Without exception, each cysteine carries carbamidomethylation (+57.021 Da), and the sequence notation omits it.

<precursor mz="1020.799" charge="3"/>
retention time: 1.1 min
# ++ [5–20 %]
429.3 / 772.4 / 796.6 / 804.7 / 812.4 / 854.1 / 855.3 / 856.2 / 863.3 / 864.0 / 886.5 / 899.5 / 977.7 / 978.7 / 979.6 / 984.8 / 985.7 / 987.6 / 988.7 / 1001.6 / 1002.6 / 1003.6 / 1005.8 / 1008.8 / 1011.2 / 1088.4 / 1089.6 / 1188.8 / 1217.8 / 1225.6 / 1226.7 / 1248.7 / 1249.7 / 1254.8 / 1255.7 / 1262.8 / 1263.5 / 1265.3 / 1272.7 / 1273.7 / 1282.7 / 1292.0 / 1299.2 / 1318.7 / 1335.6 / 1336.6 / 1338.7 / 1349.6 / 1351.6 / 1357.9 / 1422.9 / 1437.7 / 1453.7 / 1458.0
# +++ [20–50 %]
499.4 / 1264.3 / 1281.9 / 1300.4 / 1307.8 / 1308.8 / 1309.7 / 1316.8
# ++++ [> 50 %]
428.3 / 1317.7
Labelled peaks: none
Potential peptides: unassigned
Precursor neutral mass: 3059.375 Da

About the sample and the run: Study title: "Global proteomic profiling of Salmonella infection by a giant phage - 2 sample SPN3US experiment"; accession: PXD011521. The digesting enzyme was trypsin. Acquisition was done on LTQ Orbitrap Velos. Fragments were measured at unit resolution, so match them within 0.5 m/z.